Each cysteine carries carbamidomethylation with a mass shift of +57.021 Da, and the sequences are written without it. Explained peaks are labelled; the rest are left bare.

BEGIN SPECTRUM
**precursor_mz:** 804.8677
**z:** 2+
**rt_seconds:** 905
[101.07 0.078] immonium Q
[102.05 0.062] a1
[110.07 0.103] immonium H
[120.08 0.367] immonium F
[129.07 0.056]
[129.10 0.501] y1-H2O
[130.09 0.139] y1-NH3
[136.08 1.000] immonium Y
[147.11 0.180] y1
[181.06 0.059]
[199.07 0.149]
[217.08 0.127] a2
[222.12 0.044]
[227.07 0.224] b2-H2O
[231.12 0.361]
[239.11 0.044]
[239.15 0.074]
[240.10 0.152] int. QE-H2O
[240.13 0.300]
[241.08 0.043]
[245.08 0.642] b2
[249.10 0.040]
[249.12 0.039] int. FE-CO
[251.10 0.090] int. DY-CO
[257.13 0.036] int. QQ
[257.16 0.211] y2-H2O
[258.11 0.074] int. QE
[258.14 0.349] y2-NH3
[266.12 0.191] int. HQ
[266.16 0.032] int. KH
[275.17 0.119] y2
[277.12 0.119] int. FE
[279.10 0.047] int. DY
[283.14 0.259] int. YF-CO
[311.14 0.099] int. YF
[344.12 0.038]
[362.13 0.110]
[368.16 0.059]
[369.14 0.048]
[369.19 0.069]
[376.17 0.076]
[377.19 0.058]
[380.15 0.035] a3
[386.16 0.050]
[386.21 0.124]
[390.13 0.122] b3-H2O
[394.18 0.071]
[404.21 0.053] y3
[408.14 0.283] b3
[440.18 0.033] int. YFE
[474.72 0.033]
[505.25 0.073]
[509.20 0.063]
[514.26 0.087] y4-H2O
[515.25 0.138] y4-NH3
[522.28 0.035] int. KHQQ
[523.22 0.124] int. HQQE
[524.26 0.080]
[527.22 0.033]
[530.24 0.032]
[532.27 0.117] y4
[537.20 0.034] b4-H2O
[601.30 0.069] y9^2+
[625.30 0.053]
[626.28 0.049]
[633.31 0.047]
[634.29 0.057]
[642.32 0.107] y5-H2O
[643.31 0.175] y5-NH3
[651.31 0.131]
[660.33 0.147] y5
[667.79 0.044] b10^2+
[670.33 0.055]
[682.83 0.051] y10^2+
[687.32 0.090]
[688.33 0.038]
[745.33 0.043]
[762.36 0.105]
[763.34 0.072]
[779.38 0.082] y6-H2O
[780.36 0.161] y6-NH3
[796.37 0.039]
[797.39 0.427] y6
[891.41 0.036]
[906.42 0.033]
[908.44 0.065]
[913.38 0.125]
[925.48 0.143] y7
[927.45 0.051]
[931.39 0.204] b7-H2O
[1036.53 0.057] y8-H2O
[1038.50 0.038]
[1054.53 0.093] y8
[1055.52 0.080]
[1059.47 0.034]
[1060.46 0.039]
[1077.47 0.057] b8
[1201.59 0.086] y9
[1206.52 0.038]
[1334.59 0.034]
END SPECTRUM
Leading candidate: EDYFEKHQQEQK (prob. 99%)
Calculated mass: 1607.7216 Da | Measured neutral mass: 1607.721 Da

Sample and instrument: Experimental condition: run type: standard. Fragmentation was carried out by HCD. These are synthetic peptides, not a digest.